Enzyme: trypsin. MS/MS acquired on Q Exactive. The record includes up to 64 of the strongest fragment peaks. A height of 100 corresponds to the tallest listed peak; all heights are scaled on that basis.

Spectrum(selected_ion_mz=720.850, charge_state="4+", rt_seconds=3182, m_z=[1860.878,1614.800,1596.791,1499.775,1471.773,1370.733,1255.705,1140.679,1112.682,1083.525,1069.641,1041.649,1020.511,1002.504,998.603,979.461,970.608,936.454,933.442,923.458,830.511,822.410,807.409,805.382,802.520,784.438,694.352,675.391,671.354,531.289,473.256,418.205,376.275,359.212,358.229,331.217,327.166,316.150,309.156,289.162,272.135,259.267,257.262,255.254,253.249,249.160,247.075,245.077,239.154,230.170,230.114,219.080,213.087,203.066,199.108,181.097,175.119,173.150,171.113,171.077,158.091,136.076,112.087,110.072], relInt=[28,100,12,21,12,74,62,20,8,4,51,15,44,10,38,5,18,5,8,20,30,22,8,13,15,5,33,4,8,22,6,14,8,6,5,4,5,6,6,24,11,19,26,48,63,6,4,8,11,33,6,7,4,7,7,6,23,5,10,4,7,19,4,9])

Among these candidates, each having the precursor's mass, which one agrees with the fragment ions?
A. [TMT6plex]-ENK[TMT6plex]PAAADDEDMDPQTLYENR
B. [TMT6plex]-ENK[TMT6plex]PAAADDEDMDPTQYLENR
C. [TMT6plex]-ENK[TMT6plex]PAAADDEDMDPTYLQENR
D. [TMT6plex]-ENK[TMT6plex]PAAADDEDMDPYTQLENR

Answer: B, [TMT6plex]-ENK[TMT6plex]PAAADDEDMDPTQYLENR.

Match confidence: confident, 99%
Fragment assignments: 1614.800 is b11, 1370.733 is b9, 1255.705 is b8, 1069.641 is b6, 1020.511 is y8, 998.603 is b5, 694.352 is y5, 230.170 is intact tag, 830.511 is b3, 1860.878 is b13, 289.162 is y2, 175.119 is y1, 531.289 is y4, 822.410 is y6, 1499.775 is b10, 923.458 is y7, 1140.679 is b7, 136.076 is immonium Y, 970.608 is a5, 1041.649 is a6, 802.520 is a3, 418.205 is y3, 805.382 is y6-NH3, 1596.791 is b11-H2O, 1471.773 is a10, 272.135 is y2-NH3, 1002.504 is y8-H2O, 171.113 is PT-CO internal, 245.077 is DE internal, 1112.682 is a7, 158.091 is y1-NH3, 219.080 is DM-CO internal, 199.108 is PT internal, 181.097 is PT-H2O internal, 359.212 is b1, 309.156 is PTQ-H2O internal, 230.114 is TQ internal, 473.256 is b2, 327.166 is PTQ internal, 979.461 is b14²⁺, 331.217 is a1, 112.087 is immonium R-NH3, 247.075 is DM internal, 213.087 is DP internal